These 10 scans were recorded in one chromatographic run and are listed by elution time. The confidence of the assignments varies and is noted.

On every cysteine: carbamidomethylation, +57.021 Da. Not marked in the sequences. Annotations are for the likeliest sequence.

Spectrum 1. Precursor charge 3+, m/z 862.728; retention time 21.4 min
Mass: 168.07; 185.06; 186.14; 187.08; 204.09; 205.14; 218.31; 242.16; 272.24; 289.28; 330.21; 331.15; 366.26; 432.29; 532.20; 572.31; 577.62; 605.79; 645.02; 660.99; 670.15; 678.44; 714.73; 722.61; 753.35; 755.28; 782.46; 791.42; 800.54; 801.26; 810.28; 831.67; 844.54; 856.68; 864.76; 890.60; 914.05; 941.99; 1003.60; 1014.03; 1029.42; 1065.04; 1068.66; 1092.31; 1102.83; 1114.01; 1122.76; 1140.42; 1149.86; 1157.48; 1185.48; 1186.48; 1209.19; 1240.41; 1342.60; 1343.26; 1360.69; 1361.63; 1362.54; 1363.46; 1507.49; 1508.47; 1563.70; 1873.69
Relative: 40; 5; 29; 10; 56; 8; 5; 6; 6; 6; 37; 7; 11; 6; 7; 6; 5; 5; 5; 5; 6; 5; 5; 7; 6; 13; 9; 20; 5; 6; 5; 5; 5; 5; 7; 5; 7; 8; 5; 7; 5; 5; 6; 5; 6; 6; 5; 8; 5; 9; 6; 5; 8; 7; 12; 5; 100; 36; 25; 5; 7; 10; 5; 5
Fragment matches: no ion series assigned
Sequence: not identified

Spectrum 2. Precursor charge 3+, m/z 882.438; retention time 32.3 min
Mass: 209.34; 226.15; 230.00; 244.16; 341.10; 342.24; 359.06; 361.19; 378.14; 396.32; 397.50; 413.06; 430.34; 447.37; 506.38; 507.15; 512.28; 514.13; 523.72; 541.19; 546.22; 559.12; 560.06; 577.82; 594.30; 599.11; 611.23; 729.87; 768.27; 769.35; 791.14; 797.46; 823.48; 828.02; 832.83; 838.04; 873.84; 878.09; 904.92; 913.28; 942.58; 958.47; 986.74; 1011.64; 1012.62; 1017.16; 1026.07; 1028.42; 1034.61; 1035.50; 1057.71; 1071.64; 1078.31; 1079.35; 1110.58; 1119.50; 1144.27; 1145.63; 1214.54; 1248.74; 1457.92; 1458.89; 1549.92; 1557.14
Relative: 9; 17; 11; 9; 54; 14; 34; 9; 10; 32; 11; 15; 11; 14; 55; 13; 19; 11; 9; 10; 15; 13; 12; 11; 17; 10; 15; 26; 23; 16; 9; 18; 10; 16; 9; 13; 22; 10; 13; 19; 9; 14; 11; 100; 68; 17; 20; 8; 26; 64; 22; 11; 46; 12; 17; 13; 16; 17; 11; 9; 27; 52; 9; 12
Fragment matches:
ion	m/z
y9	1011.64
y9 isotope	1012.62
y9++	506.38
b3-H2O	341.10
y20++	1078.31
b3	359.06
y13	1457.92
y13++	729.87
y19++	1034.61
b14++	768.27
y10	1110.58
b2-H2O or y2-H2O	226.15
b5-H2O	559.12
y2 or b2	244.16
y17++	942.58
Sequence: ENDMSPSNNVVPIHVPPTTENKPK selected as M+1
Confidence in the match: medium
Alternative assignments: none

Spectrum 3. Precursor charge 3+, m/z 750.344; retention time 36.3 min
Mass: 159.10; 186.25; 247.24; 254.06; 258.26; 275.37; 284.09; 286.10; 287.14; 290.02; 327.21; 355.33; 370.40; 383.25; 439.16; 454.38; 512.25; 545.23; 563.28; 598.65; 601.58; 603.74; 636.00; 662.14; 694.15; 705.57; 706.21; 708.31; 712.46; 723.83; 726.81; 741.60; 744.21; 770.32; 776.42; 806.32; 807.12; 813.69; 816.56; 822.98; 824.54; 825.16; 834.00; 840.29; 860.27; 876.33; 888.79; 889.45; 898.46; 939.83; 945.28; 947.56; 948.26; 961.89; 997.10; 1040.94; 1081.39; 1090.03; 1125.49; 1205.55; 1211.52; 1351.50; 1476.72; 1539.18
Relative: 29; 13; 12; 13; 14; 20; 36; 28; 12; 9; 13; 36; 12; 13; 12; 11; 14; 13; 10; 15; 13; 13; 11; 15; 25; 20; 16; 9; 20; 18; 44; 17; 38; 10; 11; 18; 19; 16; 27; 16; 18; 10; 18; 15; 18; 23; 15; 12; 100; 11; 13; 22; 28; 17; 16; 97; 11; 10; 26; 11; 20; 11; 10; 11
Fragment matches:
ion	m/z
b8 or y14++	898.46
y16++	1040.94
y17+++	726.81
precursor-H2O+++	744.21
b3	355.33
immonium W	159.10
y15++	948.26
b6	712.46
y2	275.37
y13++	834.00
y2-NH3	258.26
a3	327.21
b4	454.38
y6	776.42
y13-H2O++	825.16
Sequence: APWVEQ[Deamidated]EGPEYWDRETQK
Confidence in the match: very low
Alternative assignments: APWVEQEGPEYWDRETQK selected as M+1 (very low)

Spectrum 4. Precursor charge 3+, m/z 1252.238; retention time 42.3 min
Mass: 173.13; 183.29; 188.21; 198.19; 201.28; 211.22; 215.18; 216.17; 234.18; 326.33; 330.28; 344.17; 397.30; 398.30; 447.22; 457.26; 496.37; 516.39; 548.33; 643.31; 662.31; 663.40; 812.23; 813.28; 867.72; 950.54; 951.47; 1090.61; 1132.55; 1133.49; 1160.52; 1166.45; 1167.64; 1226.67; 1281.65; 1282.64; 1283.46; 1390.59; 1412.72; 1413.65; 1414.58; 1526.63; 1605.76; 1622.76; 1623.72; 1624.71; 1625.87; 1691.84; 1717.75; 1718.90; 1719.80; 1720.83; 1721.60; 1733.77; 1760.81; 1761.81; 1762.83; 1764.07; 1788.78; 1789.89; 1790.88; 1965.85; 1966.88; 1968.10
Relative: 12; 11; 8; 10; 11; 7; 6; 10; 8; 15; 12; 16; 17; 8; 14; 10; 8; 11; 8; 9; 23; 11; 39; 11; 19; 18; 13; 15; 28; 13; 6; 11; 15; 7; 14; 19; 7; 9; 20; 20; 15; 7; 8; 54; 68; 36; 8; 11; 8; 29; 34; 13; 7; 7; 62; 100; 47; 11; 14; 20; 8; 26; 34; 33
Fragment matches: no ion series assigned
Sequence: no peptide assigned

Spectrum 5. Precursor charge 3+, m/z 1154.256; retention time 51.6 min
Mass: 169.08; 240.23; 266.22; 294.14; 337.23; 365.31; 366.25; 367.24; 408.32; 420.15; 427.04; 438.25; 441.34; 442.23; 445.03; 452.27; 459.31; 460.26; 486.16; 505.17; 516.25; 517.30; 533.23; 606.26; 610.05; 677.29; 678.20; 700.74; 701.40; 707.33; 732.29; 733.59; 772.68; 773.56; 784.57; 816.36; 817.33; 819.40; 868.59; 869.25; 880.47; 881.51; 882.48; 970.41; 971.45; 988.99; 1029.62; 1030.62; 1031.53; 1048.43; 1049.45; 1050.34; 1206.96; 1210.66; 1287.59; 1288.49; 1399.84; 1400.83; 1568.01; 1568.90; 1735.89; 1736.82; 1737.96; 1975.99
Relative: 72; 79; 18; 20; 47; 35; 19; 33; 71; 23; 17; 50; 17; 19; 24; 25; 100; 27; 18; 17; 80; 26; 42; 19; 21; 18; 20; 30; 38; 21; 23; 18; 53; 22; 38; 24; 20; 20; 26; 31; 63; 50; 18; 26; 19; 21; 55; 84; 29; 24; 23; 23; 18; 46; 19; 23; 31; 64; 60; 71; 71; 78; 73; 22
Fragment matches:
ion	m/z
y4	459.31
b5	516.25
y17 isotope	1736.82
y15 isotope	1568.90
y17	1735.89
b9	880.47
y15	1568.01
y10	1029.62
y15++	784.57
y13	1399.84
y13++	700.74
y4 isotope	460.26
y17++	868.59
b5 isotope	517.30
b11	1048.43
y7	732.29
y8	819.40
b14	1287.59
y4-NH3	442.23
y25++	1206.96
y4-H2O	441.34
Sequence: M[Oxidation]PEAAPPVAPAPAAPTPAAPAPAPSWPLSSSVPSQK selected as M+1
Confidence in the match: medium
Alternative assignments: none

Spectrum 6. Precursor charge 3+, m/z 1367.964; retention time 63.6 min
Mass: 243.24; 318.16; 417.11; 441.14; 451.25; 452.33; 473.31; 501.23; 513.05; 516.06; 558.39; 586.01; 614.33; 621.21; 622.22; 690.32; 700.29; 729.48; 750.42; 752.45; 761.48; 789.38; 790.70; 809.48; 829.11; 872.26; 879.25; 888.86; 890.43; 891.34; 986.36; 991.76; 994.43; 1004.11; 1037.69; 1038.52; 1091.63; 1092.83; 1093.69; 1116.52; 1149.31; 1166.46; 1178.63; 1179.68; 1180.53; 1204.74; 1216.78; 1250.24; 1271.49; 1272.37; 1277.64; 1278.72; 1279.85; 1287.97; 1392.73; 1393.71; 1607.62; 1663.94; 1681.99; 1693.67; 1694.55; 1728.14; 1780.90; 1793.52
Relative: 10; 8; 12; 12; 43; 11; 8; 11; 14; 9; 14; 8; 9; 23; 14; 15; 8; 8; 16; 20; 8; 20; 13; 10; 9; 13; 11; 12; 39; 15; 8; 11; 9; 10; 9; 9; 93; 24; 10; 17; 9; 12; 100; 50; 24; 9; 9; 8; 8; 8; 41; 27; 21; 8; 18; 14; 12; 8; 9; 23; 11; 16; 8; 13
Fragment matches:
ion	m/z
y11	1178.63
y10	1091.63
y11 isotope	1179.68
y4	451.25
y12	1277.64
b8	890.43
y12 isotope	1278.72
y10 isotope	1092.83
y16	1693.67
y6	621.21
b7	789.38
y7	750.42
b8 isotope	891.34
b6	690.32
b10	1166.46
y4 isotope	452.33
y16 isotope	1694.55
y9	994.43
b16	1780.90
b4	473.31
Sequence: YLPVGCVTFQ[Deamidated]NISSNVLEESAVSDDVVSPDEEGICSGK
Confidence in the match: very low
Alternative assignments: YLPVGCVTFQNISSNVLEESAVSDDVVSPDEEGICSGK selected as M+1 (very low); YLPVGCVTFQNISSN[Deamidated]VLEESAVSDDVVSPDEEGICSGK (very low); YLPVGCVTFQN[Deamidated]ISSNVLEESAVSDDVVSPDEEGICSGK (very low)
Taxon: Homo sapiens

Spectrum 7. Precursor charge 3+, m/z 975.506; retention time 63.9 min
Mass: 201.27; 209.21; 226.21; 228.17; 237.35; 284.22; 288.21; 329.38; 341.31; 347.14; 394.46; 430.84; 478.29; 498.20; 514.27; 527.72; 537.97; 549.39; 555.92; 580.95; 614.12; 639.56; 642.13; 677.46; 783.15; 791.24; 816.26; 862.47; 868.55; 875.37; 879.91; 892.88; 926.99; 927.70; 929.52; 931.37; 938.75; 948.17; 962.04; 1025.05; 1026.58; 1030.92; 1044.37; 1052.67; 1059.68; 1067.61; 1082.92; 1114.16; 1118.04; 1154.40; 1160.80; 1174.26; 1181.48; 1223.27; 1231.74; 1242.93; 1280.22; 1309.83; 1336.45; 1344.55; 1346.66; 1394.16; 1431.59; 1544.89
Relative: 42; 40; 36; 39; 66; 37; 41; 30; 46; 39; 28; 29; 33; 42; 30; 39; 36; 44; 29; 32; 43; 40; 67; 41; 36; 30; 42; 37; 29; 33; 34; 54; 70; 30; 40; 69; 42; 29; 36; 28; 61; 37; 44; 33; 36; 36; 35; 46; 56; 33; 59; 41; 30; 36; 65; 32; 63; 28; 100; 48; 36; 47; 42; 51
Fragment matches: no ion series assigned
Sequence: unknown

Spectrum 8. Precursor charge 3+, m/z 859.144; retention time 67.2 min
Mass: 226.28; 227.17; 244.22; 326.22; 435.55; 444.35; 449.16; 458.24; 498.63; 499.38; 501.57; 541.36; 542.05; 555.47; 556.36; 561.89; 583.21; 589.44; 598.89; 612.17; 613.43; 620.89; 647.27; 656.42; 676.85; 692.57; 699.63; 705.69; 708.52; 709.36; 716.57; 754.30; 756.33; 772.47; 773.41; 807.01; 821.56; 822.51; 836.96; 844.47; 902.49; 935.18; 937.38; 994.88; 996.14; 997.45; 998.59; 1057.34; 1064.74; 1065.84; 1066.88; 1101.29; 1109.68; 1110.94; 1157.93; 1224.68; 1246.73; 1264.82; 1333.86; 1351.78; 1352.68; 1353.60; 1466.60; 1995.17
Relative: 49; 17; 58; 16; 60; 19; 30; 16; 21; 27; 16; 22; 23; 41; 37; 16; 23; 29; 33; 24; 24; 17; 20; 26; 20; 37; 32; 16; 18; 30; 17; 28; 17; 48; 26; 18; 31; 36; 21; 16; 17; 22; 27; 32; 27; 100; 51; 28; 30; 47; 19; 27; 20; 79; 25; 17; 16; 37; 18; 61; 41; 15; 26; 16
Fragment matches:
ion	m/z
b17++ or b8	997.45
y12	1351.78
b7++	435.55
y2	244.22
y2-H2O	226.28
b6	772.47
b18++	1065.84
y12 isotope	1352.68
y11	1264.82
y7	822.51
b12++	699.63
y6	709.36
y9	1064.74
y10++	589.44
b18-H2O++	1057.34
b8++	499.38
b6 isotope	773.41
b19++	1109.68
y12++	676.85
y4	444.35
b13++	756.33
y16++	902.49
y11-H2O	1246.73
Sequence: EERPLFPQILSSIELLQHSLPK selected as M+1
Confidence in the match: low
Alternative assignments: EERPLFPQ[Deamidated]ILSSIELLQHSLPK (very low)
Taxon: Homo sapiens

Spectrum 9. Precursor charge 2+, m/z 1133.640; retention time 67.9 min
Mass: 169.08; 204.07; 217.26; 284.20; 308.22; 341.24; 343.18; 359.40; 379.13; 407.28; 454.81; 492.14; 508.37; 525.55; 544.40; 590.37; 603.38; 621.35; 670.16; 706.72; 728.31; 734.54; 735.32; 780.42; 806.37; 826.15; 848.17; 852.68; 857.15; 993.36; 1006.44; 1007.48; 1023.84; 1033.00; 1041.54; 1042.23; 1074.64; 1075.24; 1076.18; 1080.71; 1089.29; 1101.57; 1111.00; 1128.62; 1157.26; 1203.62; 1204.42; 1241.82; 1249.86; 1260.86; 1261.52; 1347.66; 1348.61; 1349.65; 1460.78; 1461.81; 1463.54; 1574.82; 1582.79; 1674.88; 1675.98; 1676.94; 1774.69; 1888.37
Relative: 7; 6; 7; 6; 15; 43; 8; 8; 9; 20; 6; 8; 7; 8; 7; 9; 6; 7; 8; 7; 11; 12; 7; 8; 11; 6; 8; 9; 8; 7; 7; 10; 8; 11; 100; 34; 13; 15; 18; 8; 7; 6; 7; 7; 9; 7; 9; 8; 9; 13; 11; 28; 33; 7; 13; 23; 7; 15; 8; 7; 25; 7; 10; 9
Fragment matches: no ion series assigned
Sequence: none found

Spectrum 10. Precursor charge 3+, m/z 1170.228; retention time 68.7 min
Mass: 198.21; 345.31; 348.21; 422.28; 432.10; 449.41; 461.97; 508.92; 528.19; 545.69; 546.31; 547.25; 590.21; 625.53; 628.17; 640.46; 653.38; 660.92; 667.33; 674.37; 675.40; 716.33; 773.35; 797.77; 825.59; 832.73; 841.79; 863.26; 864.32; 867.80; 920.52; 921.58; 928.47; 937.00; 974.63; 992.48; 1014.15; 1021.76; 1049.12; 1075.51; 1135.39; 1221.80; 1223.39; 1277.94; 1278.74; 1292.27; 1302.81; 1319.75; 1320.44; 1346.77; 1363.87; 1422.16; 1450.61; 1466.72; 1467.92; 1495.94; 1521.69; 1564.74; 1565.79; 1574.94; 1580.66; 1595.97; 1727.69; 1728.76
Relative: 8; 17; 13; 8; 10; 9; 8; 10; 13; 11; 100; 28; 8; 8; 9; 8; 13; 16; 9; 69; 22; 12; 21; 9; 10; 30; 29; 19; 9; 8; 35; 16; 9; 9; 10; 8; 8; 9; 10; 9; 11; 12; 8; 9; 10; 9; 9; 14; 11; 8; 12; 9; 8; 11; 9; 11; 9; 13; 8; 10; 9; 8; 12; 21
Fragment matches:
ion	m/z
y6	546.31
y8	674.37
y10	920.52
y6 isotope	547.25
y8 isotope	675.40
y9	773.35
y10 isotope	921.58
y4	348.21
b5	653.38
y16	1564.74
y14	1363.87
y17	1727.69
b10	1221.80
b8-H2O	974.63
y20++	1021.76
y5	449.41
b11-H2O	1302.81
b27-H2O++	1521.69
b9-H2O	1075.51
y16 isotope	1565.79
b8	992.48
y15	1450.61
Sequence: FPFFNPIQ[Deamidated]TQVFNTVYNSDDNVFVGAPTGSGK
Confidence in the match: fairly high
Alternative assignments: FPFFNPIQTQVFNTVYNSDDNVFVGAPTGSGK selected as M+1 (very low)
Monoisotopic mass: 3507.6623 Da | Taxon: Homo sapiens

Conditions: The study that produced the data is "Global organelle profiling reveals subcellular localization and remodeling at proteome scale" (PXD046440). The study's record names Homo sapiens and Human coronavirus OC43. Recorded for this sample: strain: HEK293; material: cells. The peptides come from proteins digested with trypsin. The fragmentation method was HCD, and the measurements were made on Orbitrap Fusion Lumos. Fragments were measured at unit resolution, so match them within 0.5 m/z.